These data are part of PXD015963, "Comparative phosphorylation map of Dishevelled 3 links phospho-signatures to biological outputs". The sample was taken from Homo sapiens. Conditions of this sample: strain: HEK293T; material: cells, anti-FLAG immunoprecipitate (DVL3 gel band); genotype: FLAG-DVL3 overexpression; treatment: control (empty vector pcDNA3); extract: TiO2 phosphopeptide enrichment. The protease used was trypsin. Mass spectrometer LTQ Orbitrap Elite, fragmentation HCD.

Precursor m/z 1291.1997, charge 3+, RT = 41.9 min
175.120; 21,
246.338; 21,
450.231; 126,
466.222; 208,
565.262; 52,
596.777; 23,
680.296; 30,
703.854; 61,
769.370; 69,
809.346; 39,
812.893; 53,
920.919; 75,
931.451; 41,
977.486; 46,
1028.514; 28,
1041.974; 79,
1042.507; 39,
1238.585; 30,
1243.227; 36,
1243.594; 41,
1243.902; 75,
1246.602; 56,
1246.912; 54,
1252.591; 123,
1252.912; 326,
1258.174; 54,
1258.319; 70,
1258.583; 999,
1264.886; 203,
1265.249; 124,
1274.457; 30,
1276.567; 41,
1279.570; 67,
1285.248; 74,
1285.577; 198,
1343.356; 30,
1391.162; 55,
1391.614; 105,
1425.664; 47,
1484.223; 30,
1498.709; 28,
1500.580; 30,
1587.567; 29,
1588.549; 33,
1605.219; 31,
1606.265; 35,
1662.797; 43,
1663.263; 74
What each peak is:
175.120  y1
450.231  y4
466.222  b8^2
565.262  y5
596.777  b11^2
680.296  y6
703.854  b13^2
769.370  b14^2
809.346  y7
812.893  b15^2
920.919  b17^2
931.451  b8
1041.974  b19^2
1276.567  b12-17
1425.664  b26-98^2
1587.567  y13
1605.219  b29-98^2
Suggested sequence: RREPGGYDSSSTLMSSELETTSFFDS[Phospho]DEDDSTSR
Estimated probability: 0.65
Other candidates: RREPGGYDSSSTLMSSELETTS[Phospho]FFDSDEDDSTSR [0.20]
The fragments leave the site open.
Source protein: Segment polarity protein dishevelled homolog DVL-3 (DVL3, Q92997)
Taxon: Homo sapiens
Observed mass: 3870.577 Da